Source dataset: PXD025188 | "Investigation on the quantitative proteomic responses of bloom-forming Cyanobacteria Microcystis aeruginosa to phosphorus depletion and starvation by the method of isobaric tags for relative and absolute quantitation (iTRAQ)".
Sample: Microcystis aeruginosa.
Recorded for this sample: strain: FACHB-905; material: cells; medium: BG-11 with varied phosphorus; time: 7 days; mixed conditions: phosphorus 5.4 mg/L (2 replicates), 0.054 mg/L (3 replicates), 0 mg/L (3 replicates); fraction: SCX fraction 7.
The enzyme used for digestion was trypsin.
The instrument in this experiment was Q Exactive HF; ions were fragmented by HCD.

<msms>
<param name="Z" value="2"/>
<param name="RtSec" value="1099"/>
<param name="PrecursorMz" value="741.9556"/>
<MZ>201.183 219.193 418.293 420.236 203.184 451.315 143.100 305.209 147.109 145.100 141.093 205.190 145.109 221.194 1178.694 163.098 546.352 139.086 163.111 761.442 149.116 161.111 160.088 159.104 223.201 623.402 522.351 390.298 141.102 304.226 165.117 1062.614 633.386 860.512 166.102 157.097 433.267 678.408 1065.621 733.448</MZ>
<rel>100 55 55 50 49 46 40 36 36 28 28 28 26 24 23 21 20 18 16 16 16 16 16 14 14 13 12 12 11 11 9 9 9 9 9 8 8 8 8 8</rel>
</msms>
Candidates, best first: {"[+304.2054]-IQSQVTAK[+304.2054]": "99%"}
Chemical formula: C51[13C]14H115N17[15N]2O19
Monoisotopic mass: 1481.9027 Da
Mass error: -4.1 ppm
Matched intensity: 26%
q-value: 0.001
Protein: Zinc-ribbon domain-containing protein (MAE_54080, B0JGG4)
Neutral mass: 1481.897 Da
Residues whose order the peaks leave open: none
Assignments: 305.209 = intact tag | 390.298 = a1 | 418.293 = b1 | 451.315 = y1 | 522.351 = y2 | 546.352 = b2 | 623.402 = y3 | 633.386 = b3 | 733.448 = p-NH3^2 | 761.442 = b4 | 860.512 = b5 | 1065.621 = y7